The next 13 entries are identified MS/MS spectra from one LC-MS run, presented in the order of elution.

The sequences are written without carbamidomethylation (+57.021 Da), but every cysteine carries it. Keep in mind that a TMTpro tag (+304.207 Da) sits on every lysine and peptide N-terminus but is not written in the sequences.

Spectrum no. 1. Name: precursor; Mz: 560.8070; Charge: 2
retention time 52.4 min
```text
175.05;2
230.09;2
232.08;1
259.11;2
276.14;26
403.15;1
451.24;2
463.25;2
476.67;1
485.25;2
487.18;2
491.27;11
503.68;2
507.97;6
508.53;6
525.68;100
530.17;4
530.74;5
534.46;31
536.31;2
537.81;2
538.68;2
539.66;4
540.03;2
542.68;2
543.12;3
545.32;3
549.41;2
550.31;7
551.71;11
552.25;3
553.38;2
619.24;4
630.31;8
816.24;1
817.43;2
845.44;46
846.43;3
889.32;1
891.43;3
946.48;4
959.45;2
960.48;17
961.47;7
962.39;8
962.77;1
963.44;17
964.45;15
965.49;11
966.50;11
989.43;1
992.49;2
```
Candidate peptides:
1) WAGPETR (prob. 90%)
Peak labels: 259.11 (y2-NH3), 276.14 (y2), 463.25 (a1), 491.27 (b1), 534.46 (a2), 545.32 (b2-NH3), 551.71 (p-H2O^2+), 619.24 (b3), 630.31 (y6), 817.43 (a5), 845.44 (b5), 846.43 (b5 M+1), 946.48 (b6)

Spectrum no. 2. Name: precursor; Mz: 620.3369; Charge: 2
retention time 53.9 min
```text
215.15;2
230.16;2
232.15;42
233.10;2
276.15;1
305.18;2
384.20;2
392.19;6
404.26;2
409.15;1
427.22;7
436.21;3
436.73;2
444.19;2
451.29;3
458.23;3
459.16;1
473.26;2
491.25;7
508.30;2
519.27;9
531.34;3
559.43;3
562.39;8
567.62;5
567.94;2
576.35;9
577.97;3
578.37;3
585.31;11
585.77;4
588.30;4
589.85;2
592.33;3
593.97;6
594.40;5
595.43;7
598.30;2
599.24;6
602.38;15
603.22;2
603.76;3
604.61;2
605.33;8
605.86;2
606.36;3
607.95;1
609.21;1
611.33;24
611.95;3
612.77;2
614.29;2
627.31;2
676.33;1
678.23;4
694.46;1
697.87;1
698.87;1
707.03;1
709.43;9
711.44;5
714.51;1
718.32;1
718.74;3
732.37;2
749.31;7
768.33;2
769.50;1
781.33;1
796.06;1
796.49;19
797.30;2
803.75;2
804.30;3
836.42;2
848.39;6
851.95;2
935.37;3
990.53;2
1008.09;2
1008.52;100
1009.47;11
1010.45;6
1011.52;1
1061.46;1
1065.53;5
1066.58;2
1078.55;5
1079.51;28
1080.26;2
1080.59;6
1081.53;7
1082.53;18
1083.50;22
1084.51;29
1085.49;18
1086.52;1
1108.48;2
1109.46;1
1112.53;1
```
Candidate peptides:
1) SVAFSPDGR (prob. 99%)
Peak labels: 215.15 (y2-NH3), 232.15 (y2), 392.19 (b1), 427.22 (y4-NH3), 491.25 (b2), 531.34 (y5), 562.39 (b3), 611.33 (p-H2O^2+), 678.23 (y6), 709.43 (b4), 749.31 (y7), 796.49 (b5), 797.30 (b5 M+1), 848.39 (y8), 1008.52 (b7), 1009.47 (b7 M+1), 1065.53 (b8), 1066.58 (b8 M+1)

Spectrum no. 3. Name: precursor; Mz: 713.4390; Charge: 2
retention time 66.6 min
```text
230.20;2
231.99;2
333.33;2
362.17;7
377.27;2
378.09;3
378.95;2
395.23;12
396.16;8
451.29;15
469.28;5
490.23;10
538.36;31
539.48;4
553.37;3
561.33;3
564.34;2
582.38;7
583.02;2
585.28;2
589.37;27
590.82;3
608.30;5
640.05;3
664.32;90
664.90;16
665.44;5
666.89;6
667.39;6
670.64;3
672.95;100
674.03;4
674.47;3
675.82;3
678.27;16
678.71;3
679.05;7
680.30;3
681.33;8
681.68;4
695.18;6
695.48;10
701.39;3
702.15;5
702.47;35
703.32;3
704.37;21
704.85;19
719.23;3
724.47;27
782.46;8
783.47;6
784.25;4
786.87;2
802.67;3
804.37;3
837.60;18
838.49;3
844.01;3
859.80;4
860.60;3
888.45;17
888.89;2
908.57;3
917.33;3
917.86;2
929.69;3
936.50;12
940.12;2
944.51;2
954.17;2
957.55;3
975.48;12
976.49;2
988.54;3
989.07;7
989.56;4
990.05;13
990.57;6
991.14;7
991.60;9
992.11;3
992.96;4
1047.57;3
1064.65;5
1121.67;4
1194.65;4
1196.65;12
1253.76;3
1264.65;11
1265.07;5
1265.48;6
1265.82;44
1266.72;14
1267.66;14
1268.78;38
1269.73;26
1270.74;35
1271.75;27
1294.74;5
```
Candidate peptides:
1) GQVLWSK (prob. 99%)
Peak labels: 362.17 (b1), 451.29 (y1), 490.23 (b2), 538.36 (y2), 539.48 (y2 M+1), 561.33 (a3), 589.37 (b3), 674.47 (a4), 702.47 (b4), 703.32 (b4 M+1), 704.37 (p-H2O^2+), 724.47 (y3), 837.60 (y4), 838.49 (y4 M+1), 888.45 (b5), 936.50 (y5), 957.55 (b6-H2O), 975.48 (b6), 976.49 (b6 M+1), 1064.65 (y6)

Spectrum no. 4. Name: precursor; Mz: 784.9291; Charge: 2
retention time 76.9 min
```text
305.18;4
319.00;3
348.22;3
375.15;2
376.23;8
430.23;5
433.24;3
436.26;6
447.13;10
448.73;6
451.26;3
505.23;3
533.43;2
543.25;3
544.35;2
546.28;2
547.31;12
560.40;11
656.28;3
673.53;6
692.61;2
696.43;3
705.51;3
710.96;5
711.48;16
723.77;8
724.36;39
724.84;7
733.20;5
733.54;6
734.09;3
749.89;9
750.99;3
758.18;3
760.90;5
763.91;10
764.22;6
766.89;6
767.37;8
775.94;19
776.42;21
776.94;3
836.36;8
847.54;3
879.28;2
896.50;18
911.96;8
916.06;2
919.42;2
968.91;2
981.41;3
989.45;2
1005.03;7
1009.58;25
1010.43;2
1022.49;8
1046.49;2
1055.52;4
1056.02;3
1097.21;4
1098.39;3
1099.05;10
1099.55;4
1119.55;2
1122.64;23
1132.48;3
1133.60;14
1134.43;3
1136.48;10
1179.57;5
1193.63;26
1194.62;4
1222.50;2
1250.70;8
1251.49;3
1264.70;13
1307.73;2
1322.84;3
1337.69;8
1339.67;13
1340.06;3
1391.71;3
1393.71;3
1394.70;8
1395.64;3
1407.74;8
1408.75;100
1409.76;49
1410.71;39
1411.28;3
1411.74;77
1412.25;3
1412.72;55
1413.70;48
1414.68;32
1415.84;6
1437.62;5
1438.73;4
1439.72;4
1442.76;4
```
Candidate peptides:
1) AGNWYLLGAGSR (prob. 99%)
Peak labels: 348.22 (a1), 376.23 (b1), 430.23 (y5-NH3), 433.24 (b2), 447.13 (y5), 547.31 (b3), 560.40 (y6), 705.51 (a4), 733.54 (b4), 775.94 (p-H2O^2+), 896.50 (b5), 1009.58 (b6), 1010.43 (b6 M+1), 1022.49 (y9), 1119.55 (y10-NH3), 1122.64 (b7), 1136.48 (y10), 1179.57 (b8), 1193.63 (y11), 1194.62 (y11 M+1), 1250.70 (b9), 1307.73 (b10), 1394.70 (b11), 1395.64 (b11 M+1)

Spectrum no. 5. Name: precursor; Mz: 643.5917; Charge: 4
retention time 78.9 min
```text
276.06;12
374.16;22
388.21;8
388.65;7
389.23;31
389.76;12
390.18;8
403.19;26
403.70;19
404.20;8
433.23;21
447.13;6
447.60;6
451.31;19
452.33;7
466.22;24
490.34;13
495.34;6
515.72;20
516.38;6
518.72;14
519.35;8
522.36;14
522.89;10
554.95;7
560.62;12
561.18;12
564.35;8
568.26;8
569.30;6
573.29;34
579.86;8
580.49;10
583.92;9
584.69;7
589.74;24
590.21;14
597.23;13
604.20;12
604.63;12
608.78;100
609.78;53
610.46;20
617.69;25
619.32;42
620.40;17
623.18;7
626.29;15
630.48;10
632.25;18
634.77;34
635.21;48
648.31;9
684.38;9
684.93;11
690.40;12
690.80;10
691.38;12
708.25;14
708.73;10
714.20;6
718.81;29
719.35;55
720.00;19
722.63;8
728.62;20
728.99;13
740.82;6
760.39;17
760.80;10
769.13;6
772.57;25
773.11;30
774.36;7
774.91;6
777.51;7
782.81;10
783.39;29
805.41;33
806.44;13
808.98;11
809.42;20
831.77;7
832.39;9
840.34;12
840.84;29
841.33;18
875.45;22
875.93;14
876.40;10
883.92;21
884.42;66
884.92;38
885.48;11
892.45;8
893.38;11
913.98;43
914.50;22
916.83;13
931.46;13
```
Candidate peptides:
1) QWWSDQGDDLKNTLTR (prob. 99%)
Peak labels: 276.06 (y2), 389.23 (y3), 433.23 (b1), 490.34 (y4), 604.20 (y5), 619.32 (b2), 620.40 (b2 M+1), 690.40 (y9^2+), 719.35 (y10^2+), 777.51 (a3), 805.41 (b3), 806.44 (b3 M+1), 884.42 (y13^2+), 892.45 (b4)

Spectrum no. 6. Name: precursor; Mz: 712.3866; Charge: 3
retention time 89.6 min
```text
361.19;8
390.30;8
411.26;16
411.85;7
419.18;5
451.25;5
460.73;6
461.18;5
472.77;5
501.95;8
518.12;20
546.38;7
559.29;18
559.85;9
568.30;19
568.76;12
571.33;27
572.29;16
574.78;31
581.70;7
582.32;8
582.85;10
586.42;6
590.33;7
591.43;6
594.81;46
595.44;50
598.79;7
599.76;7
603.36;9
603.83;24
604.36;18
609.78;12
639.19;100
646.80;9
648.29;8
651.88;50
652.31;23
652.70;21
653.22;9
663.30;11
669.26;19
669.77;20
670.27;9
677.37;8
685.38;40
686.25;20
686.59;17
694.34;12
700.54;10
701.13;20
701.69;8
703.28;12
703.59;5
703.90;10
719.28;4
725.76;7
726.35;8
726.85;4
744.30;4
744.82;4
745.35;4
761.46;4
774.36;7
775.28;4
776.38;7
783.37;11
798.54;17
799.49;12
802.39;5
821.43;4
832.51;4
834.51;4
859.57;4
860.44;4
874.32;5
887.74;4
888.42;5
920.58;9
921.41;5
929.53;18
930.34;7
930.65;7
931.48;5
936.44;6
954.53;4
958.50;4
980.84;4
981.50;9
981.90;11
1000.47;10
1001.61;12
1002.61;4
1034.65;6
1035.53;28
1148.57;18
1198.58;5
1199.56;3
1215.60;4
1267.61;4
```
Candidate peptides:
1) LQQM[Oxidation]VNTAMLNPLWR (prob. 90%)
Peak labels: 361.19 (y2), 390.30 (a1), 546.38 (b2), 559.29 (b7-H2O^2+), 568.30 (b7^2+), 571.33 (y4), 594.81 (b8-H2O^2+), 603.83 (b8^2+), 669.77 (b9^2+), 685.38 (y5), 686.25 (y5 M+1), 783.37 (b11^2+), 798.54 (y6), 821.43 (b4), 859.57 (y14^2+), 920.58 (b5), 921.41 (b5 M+1), 929.53 (y7), 930.34 (y7 M+1), 981.50 (b14^2+), 1000.47 (y8), 1034.65 (b6), 1215.60 (y10)

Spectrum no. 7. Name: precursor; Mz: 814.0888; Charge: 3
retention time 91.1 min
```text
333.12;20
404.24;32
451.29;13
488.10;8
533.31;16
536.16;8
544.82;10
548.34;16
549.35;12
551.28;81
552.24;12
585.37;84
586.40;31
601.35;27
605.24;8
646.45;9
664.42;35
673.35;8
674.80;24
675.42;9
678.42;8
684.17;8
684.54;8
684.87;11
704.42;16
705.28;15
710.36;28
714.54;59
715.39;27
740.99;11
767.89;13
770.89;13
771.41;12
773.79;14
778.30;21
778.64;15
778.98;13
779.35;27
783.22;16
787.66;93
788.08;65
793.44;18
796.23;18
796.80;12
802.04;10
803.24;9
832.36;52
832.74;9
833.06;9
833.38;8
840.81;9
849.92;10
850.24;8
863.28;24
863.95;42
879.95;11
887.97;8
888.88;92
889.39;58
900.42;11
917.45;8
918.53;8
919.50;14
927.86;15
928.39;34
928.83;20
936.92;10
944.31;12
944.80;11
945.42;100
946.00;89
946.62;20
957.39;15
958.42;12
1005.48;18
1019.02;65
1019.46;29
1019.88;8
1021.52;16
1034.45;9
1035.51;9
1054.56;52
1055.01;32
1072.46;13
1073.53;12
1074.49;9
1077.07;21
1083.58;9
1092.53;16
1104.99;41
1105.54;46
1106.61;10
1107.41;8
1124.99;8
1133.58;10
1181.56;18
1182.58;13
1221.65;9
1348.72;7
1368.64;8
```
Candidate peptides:
1) ATLDNGETLEADEILFATGR (prob. 99%)
Peak labels: 333.12 (y3), 404.24 (y4), 533.31 (y5-H2O), 551.28 (y5), 552.24 (y5 M+1), 664.42 (y6), 674.80 (b10^2+), 710.36 (b11^2+), 767.89 (b12^2+), 783.22 (y14^2+), 832.36 (b13^2+), 888.88 (b14^2+), 945.42 (b15^2+), 1005.48 (b7), 1019.02 (b16^2+), 1021.52 (y9), 1054.56 (b17^2+), 1092.53 (y10), 1105.54 (b18^2+), 1133.58 (b19^2+), 1221.65 (y11), 1348.72 (b10)

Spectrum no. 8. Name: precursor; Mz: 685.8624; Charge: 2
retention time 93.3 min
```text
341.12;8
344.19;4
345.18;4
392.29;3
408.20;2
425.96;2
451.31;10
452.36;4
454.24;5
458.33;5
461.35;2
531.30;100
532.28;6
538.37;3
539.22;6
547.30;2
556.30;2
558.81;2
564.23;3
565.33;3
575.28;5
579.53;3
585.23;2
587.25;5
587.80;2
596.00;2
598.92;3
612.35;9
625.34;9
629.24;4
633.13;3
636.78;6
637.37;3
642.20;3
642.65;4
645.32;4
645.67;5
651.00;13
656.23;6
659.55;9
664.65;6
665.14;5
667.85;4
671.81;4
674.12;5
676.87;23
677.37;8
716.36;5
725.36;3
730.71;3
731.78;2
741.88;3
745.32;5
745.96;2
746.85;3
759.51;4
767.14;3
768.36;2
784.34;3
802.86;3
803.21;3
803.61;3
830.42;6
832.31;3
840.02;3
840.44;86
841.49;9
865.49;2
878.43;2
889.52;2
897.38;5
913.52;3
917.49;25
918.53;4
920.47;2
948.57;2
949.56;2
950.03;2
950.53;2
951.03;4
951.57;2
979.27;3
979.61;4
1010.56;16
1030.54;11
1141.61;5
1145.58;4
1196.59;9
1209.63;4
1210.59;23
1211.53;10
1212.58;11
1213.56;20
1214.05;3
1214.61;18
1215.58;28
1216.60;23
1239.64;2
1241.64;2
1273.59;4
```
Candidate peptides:
1) SFWDGLWR (prob. 99%)
Peak labels: 344.19 (y2-NH3), 392.29 (b1), 531.30 (y4), 532.28 (y4 M+1), 539.22 (b2), 676.87 (p-H2O^2+), 725.36 (b3), 832.31 (y6), 840.44 (b4), 841.49 (b4 M+1), 897.38 (b5), 1010.56 (b6), 1196.59 (b7)

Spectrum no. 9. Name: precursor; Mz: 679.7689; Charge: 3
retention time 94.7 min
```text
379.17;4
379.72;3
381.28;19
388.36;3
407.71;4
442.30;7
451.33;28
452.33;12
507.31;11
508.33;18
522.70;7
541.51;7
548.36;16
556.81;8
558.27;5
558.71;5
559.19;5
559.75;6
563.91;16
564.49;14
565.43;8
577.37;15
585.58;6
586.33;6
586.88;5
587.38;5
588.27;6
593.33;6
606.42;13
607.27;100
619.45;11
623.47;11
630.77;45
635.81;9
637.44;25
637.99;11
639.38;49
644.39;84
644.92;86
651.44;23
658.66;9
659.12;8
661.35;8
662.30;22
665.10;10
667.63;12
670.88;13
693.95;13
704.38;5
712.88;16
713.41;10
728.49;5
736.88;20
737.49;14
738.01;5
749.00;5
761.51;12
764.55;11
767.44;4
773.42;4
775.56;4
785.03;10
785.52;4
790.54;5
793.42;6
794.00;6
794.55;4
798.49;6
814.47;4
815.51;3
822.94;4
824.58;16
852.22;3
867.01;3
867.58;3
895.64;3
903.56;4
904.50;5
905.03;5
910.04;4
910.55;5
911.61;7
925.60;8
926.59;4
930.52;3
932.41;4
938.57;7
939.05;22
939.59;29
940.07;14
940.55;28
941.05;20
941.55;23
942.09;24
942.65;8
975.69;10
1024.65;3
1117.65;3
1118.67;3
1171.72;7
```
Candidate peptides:
1) FKELFISIK (prob. 90%)
Peak labels: 451.33 (y1), 507.31 (b3^2+), 563.91 (b4^2+), 564.49 (y2), 577.37 (y7^2+), 637.44 (b5^2+), 651.44 (y3), 693.95 (b6^2+), 737.49 (b7^2+), 764.55 (y4), 911.61 (y5), 1024.65 (y6)

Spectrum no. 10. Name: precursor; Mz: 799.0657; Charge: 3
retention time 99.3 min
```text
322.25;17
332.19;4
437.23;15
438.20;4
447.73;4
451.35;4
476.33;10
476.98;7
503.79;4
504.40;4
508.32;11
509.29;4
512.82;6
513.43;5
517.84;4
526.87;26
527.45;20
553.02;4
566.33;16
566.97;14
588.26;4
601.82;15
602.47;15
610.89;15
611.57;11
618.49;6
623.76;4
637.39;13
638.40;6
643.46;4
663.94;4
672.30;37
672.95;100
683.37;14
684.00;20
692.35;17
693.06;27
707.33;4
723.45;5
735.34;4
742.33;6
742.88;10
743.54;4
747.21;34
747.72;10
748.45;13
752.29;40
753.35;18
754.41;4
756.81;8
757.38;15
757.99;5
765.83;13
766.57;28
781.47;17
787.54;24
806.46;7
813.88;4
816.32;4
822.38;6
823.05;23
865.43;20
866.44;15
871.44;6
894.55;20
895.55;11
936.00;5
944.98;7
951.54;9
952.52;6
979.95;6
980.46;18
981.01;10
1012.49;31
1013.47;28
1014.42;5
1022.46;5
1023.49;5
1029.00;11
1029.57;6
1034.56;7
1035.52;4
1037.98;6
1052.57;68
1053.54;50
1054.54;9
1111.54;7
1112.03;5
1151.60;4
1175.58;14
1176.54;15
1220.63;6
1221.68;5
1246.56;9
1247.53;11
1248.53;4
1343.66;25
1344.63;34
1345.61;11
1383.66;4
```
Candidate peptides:
1) LAEEFGTPAYFIDEADFR (prob. 99%)
Peak labels: 322.25 (y2), 437.23 (y3), 438.20 (y3 M+1), 508.32 (y4), 509.29 (y4 M+1), 588.26 (y9^2+), 601.82 (b9-H2O^2+), 610.89 (b9^2+), 618.49 (b3), 623.76 (y10^2+), 637.39 (y5), 638.40 (y5 M+1), 672.30 (y11^2+), 683.37 (b10-H2O^2+), 692.35 (b10^2+), 735.34 (y6-NH3), 752.29 (y6), 753.35 (y6 M+1), 765.83 (b11^2+), 865.43 (y7), 894.55 (b5), 895.55 (b5 M+1), 951.54 (b6), 952.52 (b6 M+1), 980.46 (b15^2+ or y17-H2O^2+), 1012.49 (y8), 1034.56 (b7-H2O), 1035.52 (b7-H2O M+1), 1052.57 (b7), 1053.54 (b7 M+1), 1175.58 (y9), 1220.63 (b9), 1221.68 (b9 M+1), 1246.56 (y10), 1343.66 (y11), 1383.66 (b10)

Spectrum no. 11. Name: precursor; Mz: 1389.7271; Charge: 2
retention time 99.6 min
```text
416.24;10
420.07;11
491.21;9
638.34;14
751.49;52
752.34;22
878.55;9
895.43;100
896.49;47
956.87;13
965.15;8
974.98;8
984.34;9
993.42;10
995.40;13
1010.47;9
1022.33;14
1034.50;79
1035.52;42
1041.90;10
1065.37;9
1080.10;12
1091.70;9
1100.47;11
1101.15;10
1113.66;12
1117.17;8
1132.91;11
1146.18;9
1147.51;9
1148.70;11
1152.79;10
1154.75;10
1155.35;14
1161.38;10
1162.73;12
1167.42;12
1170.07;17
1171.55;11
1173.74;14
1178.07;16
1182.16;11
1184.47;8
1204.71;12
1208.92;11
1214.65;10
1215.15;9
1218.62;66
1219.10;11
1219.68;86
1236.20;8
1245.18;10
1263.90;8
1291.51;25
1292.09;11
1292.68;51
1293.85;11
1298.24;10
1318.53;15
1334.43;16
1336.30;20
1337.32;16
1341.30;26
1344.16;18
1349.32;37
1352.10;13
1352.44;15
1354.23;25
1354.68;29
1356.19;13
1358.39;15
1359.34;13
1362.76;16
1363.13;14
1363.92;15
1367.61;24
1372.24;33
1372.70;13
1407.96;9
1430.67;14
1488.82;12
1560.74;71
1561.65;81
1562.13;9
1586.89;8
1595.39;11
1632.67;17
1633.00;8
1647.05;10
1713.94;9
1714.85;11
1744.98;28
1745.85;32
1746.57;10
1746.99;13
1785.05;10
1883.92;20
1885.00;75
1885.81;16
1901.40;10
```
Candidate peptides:
1) DAFLPADLAPGDLIAVPATGAYCR (prob. 99%)
Peak labels: 420.07 (b1), 491.21 (b2), 638.34 (b3), 751.49 (b4), 752.34 (b4 M+1), 895.43 (y8), 896.49 (y8 M+1), 1034.50 (b7), 1035.52 (b7 M+1), 1065.37 (y10), 1147.51 (b8), 1218.62 (b9), 1291.51 (y12), 1354.68 (b11-H2O), 1372.70 (b11), 1560.74 (y15), 1561.65 (y15 M+1), 1713.94 (b14), 1714.85 (b14 M+1), 1744.98 (y17), 1745.85 (y17 M+1), 1785.05 (b15), 1883.92 (b16)

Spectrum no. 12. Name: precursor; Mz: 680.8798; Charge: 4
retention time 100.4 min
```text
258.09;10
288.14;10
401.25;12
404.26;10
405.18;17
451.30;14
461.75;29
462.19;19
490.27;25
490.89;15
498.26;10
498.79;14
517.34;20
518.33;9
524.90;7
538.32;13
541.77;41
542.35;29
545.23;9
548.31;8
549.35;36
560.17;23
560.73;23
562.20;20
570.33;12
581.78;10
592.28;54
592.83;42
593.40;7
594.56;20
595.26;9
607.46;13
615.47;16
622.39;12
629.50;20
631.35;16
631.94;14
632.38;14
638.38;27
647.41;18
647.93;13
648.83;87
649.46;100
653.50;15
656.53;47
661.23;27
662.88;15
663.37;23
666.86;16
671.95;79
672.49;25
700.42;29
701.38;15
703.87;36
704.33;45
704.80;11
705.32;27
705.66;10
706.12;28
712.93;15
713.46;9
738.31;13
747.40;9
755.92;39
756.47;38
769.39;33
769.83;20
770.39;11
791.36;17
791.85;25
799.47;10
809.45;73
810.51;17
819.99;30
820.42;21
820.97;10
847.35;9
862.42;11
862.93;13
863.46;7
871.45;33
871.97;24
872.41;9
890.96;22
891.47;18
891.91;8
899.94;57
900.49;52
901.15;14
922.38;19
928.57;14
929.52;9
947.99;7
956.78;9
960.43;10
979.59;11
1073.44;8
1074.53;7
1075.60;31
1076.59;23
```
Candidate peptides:
1) VLYELGCATLLTSPATTISHLR (prob. 99%)
Peak labels: 288.14 (y2), 404.26 (b1), 517.34 (b2), 518.33 (b2 M+1), 541.77 (y10^2+), 592.28 (y11^2+), 648.83 (y12^2+), 755.92 (y14^2+), 769.39 (b11^2+), 791.36 (y15^2+ or b4-H2O), 809.45 (b4), 810.51 (b4 M+1), 819.99 (b12^2+), 871.45 (y16^2+), 899.94 (y17^2+), 956.78 (y18^2+), 979.59 (b6)

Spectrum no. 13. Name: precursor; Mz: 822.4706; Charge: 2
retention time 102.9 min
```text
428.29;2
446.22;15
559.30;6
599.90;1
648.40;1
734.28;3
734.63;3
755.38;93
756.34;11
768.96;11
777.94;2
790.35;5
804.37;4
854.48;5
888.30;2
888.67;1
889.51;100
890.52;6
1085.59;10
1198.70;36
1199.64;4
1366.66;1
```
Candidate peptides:
1) WDALVPVLPATSA (prob. 90%)
Peak labels: 428.29 (y5-H2O), 446.22 (y5), 559.30 (y6), 755.38 (y8), 756.34 (y8 M+1), 790.35 (b4), 854.48 (y9), 889.51 (b5), 890.52 (b5 M+1), 1085.59 (b7), 1198.70 (b8), 1199.64 (b8 M+1)

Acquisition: This sample is of Streptomyces formicae origin. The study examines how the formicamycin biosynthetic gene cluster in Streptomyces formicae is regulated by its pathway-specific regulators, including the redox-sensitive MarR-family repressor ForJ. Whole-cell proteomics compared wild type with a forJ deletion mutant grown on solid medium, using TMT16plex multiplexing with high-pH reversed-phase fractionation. Experimental condition: material: whole-cell biomass; medium: SFM agar; time: 5 days growth. Protease for the digest: trypsin. Which instrument and fragmentation? Orbitrap Eclipse and CID. Expect fragment mass errors of up to 0.5 m/z.